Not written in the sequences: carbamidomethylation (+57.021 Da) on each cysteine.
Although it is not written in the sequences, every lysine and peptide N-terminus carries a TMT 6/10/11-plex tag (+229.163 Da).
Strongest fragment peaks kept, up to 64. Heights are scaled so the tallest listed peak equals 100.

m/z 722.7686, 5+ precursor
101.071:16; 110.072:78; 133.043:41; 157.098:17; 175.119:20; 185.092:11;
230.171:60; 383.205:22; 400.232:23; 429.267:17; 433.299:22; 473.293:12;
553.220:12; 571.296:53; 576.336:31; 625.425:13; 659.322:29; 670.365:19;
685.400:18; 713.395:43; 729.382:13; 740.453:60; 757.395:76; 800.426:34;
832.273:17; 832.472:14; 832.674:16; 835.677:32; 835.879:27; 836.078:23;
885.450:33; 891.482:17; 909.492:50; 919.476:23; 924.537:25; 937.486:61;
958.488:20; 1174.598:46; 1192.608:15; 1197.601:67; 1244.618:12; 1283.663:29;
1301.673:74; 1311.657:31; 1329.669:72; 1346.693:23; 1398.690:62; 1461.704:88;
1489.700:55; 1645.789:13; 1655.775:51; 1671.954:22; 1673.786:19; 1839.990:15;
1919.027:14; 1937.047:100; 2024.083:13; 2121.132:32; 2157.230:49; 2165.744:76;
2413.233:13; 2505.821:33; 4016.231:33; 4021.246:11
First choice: QAFHSHPGTHCPSPAVKDPNTQSVGNPQR
Chance of being right: 99%
Other candidates: none
Modifications: only the fixed ones
Chemical formula: C149[13C]8H243N47[15N]2O47S
Share of listed intensity explained: 72%
Cleavages seen: 18 of 28
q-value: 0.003
Protein match: GTPase Era, mitochondrial (ERAL1, O75616)
Protein positions: 268-296
Species: Homo sapiens
Measured neutral mass: 3608.807 Da
Matched peaks: 101.071 = Imm-Q, 110.072 = Imm-H, 133.043 = Imm-C(cam), 157.098 = int(VG), 175.119 = y1, 185.092 = int(PS), 230.171 = intact tag, 383.205 = y3-NH3, 400.232 = y3, 429.267 = b2, 473.293 = int(KD), 553.220 = int(PGTHC), 571.296 = y5, 576.336 = b3, 625.425 = int(PAVK), 670.365 = y6, 685.400 = a4, 713.395 = b4, 740.453 = int(PAVKD), 757.395 = y7, 800.426 = b5, 885.450 = y8, 909.492 = a6, 919.476 = b6-H2O, 937.486 = b6, 1174.598 = b9-H2O, 1192.608 = b9, 1197.601 = y11, 1301.673 = a10, 1311.657 = b10-H2O, 1329.669 = b10, 1461.704 = a11, 1489.700 = b11, 1645.789 = a13, 1655.775 = b13-H2O, 1673.786 = b13, 1839.990 = y15, 1919.027 = y16-H2O, 1937.047 = y16, 2024.083 = y17, 2121.132 = y18, 2413.233 = b18

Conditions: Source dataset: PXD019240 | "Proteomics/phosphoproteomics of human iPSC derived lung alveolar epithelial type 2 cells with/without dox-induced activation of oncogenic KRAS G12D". Sample from Homo sapiens. Sample conditions: strain: iPSC line with NKX2-1 GFP and SFTPC tdTomato reporters; material: iPSC-derived alveolar epithelial type 2 cells; genotype: doxycycline-inducible KRAS G12D in AAVS1; extract: whole proteome; tmt mix: doxycycline vs vehicle. The sample was digested using trypsin. Measurements were performed with Q Exactive HF-X as the instrument. The software merged each recognised isotope cluster into one peak at charge 1.